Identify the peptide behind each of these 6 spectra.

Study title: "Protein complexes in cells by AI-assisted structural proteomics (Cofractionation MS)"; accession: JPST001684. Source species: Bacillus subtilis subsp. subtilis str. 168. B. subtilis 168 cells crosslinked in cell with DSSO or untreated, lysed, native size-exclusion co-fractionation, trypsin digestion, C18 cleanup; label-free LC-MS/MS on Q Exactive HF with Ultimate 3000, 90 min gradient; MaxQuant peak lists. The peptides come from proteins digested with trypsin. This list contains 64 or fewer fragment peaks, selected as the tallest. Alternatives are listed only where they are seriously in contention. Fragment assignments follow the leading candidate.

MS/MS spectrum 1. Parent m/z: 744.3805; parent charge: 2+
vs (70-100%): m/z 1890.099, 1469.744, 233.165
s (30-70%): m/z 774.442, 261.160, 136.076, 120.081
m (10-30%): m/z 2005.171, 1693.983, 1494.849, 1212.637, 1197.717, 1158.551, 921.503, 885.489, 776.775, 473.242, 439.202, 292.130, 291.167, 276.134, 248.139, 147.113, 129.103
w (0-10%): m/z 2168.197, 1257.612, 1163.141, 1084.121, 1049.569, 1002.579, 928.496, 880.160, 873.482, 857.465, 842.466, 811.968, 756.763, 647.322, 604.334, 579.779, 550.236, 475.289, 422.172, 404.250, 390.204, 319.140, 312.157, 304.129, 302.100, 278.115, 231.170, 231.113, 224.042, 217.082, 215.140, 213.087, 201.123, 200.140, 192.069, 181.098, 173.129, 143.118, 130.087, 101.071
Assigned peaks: {"a1": 101.071, "F immonium": 120.081, "y1-H2O": 129.103, "y1-NH3": 130.087, "Y immonium": 136.076, "y1": 147.113, "a2": 248.139, "b2": 276.134, "y3": 291.167, "y4": 404.250, "b3-NH3": 422.172, "b3": 439.202, "y5": 475.289, "b4-NH3": 550.236, "y6": 604.334, "y8": 774.442, "y9": 921.503, "y10": 1049.569, "y11": 1212.637}
Candidate: QFYQFGIEAIGSK 99%

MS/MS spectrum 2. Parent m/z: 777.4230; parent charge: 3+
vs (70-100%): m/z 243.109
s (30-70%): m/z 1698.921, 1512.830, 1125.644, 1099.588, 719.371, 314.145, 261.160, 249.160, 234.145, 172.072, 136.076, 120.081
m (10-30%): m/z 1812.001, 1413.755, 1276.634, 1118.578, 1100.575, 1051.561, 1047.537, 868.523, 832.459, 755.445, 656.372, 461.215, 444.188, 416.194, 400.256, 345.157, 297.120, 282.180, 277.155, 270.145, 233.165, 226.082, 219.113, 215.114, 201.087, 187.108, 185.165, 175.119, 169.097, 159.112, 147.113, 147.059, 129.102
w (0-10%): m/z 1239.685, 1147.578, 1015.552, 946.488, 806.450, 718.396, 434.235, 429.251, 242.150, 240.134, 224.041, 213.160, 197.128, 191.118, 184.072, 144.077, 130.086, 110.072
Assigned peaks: {"y1": 175.119, "y4": 434.235, "b6": 656.372, "y7": 719.371, "b7": 755.445, "b15(2+)": 806.450, "y8": 832.459, "b8": 868.523, "y9": 946.488, "y10": 1047.537, "b10": 1099.588, "y11-H2O": 1100.575, "y11": 1118.578}
Candidate: RGIDTIVLC[+71.0371]GIATNIGVESTAR 90%

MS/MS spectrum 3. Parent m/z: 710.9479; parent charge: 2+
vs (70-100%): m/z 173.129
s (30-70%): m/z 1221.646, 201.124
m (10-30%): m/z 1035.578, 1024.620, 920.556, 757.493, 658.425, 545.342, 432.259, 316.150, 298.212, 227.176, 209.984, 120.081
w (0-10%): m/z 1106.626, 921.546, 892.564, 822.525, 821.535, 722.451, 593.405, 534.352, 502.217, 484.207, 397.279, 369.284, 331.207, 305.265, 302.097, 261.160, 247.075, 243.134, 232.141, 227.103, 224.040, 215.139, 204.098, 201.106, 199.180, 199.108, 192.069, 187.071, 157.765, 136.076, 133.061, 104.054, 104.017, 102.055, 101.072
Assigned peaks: {"y1": 133.061, "y2-NH3": 187.071, "a2": 199.180, "y2": 204.098, "b2": 227.176, "b3": 298.212, "a4": 369.284, "b4": 397.279, "y10": 1024.620}
Candidate: IIAVPGKLVNIVAN 90%

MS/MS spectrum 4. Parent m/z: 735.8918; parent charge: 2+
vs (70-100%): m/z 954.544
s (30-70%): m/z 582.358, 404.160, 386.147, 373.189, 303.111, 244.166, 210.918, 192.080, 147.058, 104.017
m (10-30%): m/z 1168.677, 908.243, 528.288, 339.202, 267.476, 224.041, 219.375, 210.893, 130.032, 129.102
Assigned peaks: {"y1-H2O": 129.102, "a1": 147.058, "y2": 244.166, "b2": 303.111, "internal QPL": 339.202, "internal PFQ": 373.189, "b3-H2O": 386.147, "b3": 404.160, "y5": 582.358, "y8": 954.544, "y10": 1168.677}
Candidate: C[+71.0371]QTLPFQPLQPK 90%

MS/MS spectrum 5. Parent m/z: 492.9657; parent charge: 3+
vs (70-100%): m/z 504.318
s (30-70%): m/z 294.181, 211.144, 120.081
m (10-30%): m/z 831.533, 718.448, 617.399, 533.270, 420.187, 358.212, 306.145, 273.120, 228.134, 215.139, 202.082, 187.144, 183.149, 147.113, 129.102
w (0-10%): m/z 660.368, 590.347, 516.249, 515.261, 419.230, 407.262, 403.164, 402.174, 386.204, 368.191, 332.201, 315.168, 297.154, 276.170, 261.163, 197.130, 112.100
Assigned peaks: {"F immonium": 120.081, "y1-H2O": 129.102, "y1": 147.113, "internal IP-CO": 183.149, "internal IT-CO": 187.144, "internal IT-H2O": 197.130, "internal NS": 202.082, "internal IP": 211.144, "internal IT": 215.139, "b2": 228.134, "internal NSA": 273.120, "y2-H2O": 276.170, "y2": 294.181, "b3-H2O": 297.154, "internal SAF": 306.145, "b3": 315.168, "internal PIF": 358.212, "b4-H2O": 368.191, "b4": 386.204, "y3": 407.262, "internal SAFI": 419.230, "internal NSAF": 420.187, "y4": 504.318, "b5-H2O": 515.261, "b5-NH3": 516.249, "b5": 533.270, "y5": 617.399, "y6": 718.448, "y7": 831.533}
Candidate: INSAFIITIPIFK 99%

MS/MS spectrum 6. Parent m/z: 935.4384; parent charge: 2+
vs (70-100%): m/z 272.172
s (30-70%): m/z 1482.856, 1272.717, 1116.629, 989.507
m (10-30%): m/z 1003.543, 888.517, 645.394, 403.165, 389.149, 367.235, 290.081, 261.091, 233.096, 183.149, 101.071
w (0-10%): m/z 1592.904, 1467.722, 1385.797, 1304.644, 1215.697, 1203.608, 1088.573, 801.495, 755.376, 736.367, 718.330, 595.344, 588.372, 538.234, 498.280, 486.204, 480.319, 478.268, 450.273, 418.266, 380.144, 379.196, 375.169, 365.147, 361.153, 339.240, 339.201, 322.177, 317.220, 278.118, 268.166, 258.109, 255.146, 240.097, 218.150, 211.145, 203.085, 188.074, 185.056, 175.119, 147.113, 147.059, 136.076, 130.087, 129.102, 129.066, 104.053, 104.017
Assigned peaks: {"Y immonium": 136.076, "a1": 147.059, "y1": 175.119, "y2-NH3": 255.146, "y2": 272.172, "b2": 290.081, "a3": 375.169, "internal YTD": 380.144, "b3": 403.165, "y6": 736.367, "y9": 989.507, "y10": 1088.573, "y11": 1203.608, "y12": 1304.644, "y13": 1467.722}
Candidate: C[+71.0371]DIYTDVPGVFTTDPR 90%